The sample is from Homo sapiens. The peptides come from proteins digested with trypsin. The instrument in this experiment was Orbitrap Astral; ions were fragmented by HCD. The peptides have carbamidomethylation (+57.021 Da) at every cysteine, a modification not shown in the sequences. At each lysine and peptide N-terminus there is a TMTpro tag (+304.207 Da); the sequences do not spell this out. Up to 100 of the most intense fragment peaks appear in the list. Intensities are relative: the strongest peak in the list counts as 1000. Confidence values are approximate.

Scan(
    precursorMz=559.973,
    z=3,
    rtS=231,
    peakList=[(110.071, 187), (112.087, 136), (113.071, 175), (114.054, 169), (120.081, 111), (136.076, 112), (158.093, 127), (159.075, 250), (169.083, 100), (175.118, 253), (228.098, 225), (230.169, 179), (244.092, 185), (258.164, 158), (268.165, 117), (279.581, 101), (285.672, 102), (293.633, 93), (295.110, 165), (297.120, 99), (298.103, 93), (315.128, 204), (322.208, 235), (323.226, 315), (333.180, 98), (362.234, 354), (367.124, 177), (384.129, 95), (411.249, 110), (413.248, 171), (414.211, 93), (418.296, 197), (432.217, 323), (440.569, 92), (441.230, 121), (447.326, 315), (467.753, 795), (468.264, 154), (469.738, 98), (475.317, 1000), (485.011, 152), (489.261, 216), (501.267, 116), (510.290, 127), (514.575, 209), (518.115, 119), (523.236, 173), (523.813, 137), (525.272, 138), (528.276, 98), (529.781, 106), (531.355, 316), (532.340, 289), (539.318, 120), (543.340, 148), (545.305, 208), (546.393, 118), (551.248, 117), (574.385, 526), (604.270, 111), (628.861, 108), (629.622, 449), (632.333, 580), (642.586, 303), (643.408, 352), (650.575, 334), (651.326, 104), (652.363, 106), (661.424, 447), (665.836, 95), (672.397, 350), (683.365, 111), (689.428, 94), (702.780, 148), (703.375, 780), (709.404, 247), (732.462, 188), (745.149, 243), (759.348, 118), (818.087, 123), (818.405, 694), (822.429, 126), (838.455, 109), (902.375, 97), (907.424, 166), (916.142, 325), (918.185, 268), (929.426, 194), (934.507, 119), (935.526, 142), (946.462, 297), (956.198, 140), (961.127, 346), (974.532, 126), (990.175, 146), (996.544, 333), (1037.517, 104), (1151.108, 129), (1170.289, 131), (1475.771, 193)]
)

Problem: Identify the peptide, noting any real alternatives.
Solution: GIVSAQDASLQER - 0.99

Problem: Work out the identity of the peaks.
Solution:
| m/z | ion |
|---|---|
| 112.087 | imm. R-NH3 |
| 158.093 | y1-NH3 |
| 175.118 | y1 |
| 315.128 | AQD internal |
| 362.234 | b1 |
| 414.211 | y3-H2O |
| 432.217 | y3 |
| 447.326 | a2 |
| 475.317 | b2 |
| 528.276 | y4-NH3 |
| 545.305 | y4 |
| 546.393 | a3 |
| 574.385 | b3 |
| 632.333 | y5 |
| 643.408 | b4-H2O |
| 661.424 | b4 |
| 703.375 | y6 |
| 732.462 | b5 |
| 818.405 | y7 |
| 929.426 | y8-NH3 |
| 946.462 | y8 |